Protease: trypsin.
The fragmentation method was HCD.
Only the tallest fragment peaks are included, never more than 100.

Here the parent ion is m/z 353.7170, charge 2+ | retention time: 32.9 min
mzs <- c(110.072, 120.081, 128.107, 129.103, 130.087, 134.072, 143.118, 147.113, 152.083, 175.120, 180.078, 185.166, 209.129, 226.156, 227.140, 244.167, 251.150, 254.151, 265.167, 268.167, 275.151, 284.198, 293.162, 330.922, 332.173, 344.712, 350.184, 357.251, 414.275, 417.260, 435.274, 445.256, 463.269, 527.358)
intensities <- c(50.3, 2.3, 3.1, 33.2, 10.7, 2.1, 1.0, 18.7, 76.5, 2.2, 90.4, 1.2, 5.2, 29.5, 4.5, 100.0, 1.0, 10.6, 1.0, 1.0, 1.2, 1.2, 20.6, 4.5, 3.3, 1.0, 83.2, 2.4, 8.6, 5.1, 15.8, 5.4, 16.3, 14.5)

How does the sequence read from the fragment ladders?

Precursor m/z 353.7170, charge 2+, neutral mass 705.419 Da.

The y series goes from the C-terminus, and its starting value is water plus a proton (19.018):
y1 147.113: +128.095 = K
y2 244.167: +97.054 = P
y3 357.251: +113.084 = L/I
y4 414.275: +57.024 = G
y5 527.358: +113.083 = L/I
Going from the last y ion to the whole peptide (MH+): 179.07 = H with the terminal +42.01

b series, N-terminal end first, starting from the mass of a proton (1.007):
b1 180.078: +179.071 = H with the terminal +42.01
b2 293.162: +113.084 = L/I
b3 350.184: +57.022 = G
b4 463.269: +113.085 = L/I
Subtract the last b ion from the whole peptide (MH+, less water): 225.15 = perhaps K + P (order unknown)

The matched sequence, [Acetyl]-HLGIPK, has a theoretical mass of 705.417 Da. Note that the steps do not separate L from I.

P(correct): 0.95
Identified fragments:
244.17,y2
180.08,b1
350.18,b3
152.08,a1
110.07,immonium H
129.10,y1-18
226.16,y2-18
293.16,b2
147.11,y1
463.27,b4
435.27,a4
527.36,y5
130.09,y1-17
414.28,y4
445.26,b4-18
227.14,y2-17
332.17,b3-18
357.25,y3
284.20,internal LGI
275.15,b2-18
344.71,parent-18^2
265.17,a2
268.17,internal GIP